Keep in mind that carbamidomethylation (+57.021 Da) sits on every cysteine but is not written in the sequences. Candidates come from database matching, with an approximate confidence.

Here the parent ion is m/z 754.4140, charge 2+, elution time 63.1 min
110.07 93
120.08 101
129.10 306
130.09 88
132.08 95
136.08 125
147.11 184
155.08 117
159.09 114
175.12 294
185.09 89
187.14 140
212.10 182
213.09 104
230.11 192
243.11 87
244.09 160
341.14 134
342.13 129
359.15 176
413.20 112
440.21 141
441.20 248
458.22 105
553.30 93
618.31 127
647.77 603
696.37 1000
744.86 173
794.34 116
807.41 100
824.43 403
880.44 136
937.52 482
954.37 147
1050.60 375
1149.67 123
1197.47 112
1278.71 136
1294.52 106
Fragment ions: [(175.12, "y1"), (696.37, "y6"), (824.43, "y7"), (937.52, "y8"), (1050.60, "y9"), (1149.67, "y10"), (1278.71, "y11"), (230.11, "b2"), (359.15, "b3"), (458.22, "b4"), (807.41, "y7-NH3"), (212.10, "b2-H2O"), (213.09, "b2-NH3"), (341.14, "b3-H2O"), (342.13, "b3-NH3"), (440.21, "b4-H2O"), (441.20, "b4-NH3"), (553.30, "b5-H2O")]
Candidates:
#1 QTEVLLQPNPNVR: 99%
PTMs: none
Elemental formula: C65H110N20O21
Calculated mass: 1506.8154 Da
Precursor error: -1.3 ppm
Explained intensity: 57%
Backbone bonds with an ion: 7 of 12
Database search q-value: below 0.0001
Source protein: Endophilin-B1 (SH3GLB1, A0A671UJG0)
Residues: 62-74
Protein's organism: Sparus aurata
Measured neutral mass: 1506.813 Da
Stretches of unproven order: Q1-T2, P8-V12

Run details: The analysed material came from Sparus aurata. Recorded for this sample: material: skin mucus; treatment: hypoxia. Protease: trypsin. Data acquired on Q Exactive.